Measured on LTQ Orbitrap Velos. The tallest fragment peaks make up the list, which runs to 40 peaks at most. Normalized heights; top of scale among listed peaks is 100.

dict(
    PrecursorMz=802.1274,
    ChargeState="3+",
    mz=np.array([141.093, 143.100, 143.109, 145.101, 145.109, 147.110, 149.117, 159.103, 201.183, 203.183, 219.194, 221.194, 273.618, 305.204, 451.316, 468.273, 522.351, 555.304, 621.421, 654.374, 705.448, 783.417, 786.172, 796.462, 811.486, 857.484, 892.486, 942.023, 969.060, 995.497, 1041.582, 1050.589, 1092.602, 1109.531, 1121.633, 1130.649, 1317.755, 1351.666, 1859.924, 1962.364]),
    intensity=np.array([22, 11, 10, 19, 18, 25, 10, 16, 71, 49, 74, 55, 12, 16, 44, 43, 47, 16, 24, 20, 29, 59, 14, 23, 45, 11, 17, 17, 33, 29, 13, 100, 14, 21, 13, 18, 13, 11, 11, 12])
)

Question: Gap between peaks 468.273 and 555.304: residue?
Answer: A gap of 87.031 fits serine (S), residue mass 87.032.

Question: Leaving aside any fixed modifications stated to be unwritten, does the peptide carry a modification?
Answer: Yes: an iTRAQ 8-plex tag on the N-terminus, an iTRAQ 8-plex tag on K10 and an iTRAQ 8-plex tag on K13.

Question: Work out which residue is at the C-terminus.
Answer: Lysine, i.e. K.

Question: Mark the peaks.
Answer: 451.316 = y1 +K[iTRAQ8plex], 522.351 = y2 +A, 621.421 = y3 +V, 705.448 = y7++, 811.486 = y9++ +PD, 969.060 = y12++ +SVE, 468.273 = b1 +[iTRAQ8plex]-Y, 555.304 = b2 +S, 654.374 = b3 +V, 783.417 = b4 +E, 995.497 = b6 +PD, 1109.531 = b7 +N, 1351.666 = b9 +IE, 892.486 = b10++ +K[iTRAQ8plex], 942.023 = b11++ +V, 796.462 = p-NH3+++

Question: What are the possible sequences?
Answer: [iTRAQ8plex]-YSVEPDNIEK[iTRAQ8plex]VAK[iTRAQ8plex], confident

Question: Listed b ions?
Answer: b1, b2, b3, b4, b6, b7, b9, b10 and b11.

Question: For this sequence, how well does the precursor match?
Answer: The calculated value is m/z 802.1332, and the resulting error is -7.2 ppm.